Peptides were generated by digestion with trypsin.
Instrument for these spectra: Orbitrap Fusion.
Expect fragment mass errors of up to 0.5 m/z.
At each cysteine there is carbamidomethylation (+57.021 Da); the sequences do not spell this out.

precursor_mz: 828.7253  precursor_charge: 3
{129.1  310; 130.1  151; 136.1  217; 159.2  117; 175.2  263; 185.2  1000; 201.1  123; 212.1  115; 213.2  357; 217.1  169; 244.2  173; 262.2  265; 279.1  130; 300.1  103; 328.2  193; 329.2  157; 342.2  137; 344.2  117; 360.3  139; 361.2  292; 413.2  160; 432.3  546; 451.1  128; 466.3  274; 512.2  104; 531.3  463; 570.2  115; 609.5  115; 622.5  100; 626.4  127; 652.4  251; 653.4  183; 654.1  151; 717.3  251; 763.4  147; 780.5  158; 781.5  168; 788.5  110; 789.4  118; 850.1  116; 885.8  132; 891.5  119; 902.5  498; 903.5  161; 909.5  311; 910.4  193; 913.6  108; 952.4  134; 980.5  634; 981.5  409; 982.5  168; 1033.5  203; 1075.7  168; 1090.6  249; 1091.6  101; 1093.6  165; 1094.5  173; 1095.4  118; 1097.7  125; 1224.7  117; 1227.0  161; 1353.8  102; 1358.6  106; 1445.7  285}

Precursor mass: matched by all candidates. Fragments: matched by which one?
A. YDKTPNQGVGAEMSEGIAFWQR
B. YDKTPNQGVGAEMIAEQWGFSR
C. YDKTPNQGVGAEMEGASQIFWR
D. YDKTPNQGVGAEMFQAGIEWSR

Option B.

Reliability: 99%
Peak annotations: 136.1 (immonium Y) | 159.2 (immonium W) | 175.2 (y1) | 244.2 (y2-H2O) | 262.2 (y2) | 279.1 (b2) | 360.3 (b6²⁺) | 466.3 (y4) | 652.4 (y5) | 763.4 (y6-NH3) | 780.5 (y6) | 788.5 (b15²⁺) | 891.5 (y7-H2O) | 909.5 (y7) | 910.4 (y7 13C) | 980.5 (y8) | 981.5 (y8 13C) | 1093.6 (y9) | 1224.7 (y10)